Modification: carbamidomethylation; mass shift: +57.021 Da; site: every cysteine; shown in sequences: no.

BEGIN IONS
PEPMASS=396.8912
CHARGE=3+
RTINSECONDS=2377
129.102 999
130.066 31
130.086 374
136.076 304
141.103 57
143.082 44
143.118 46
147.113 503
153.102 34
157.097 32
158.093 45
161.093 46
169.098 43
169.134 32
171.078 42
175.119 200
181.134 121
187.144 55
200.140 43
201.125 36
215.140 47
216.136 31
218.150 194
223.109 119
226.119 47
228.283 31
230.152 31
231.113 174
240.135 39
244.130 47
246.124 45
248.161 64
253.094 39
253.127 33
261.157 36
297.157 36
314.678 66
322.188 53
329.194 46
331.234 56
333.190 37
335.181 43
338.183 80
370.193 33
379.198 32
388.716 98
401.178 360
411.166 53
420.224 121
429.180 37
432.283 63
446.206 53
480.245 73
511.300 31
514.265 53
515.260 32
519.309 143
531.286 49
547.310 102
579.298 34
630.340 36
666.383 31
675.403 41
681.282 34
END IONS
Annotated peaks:
| m/z | ion |
|---|---|
| 147.113 | y1 +K |
| 248.161 | y2 +T |
| 432.283 | y4 +AL |
| 547.310 | y5 +D |
| 675.403 | y6 +K |
| 401.178 | b3 +RED |
| 514.265 | b4 +L |
| 379.198 | b6++ +KD |
| 129.102 | y1-H2O |
| 130.086 | y1-NH3 |
| 230.152 | y2-H2O |
| 370.193 | b6-H2O++ |
Top candidate: REDLKDALTK
Certainty: almost certain, 99%
Other contenders: none
Chemical formula: C50H89N15O18 | Matched intensity: 44% | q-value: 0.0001 | Protein match: La protein homolog (A0A8R1WIK7) | Position in protein: 261-270 | Observed mass: 1187.652 Da | Stretches of unproven order: R1-D3, A7-L8

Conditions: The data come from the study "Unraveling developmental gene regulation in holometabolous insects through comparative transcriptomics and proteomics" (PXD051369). Origin (species): Bombyx mori. Recorded for this sample: material: whole animal; time: egg, freshly laid (white); stage: egg. The digesting enzyme was trypsin. The measurements used Orbitrap Exploris 480 as the mass spectrometer and HCD for fragmentation.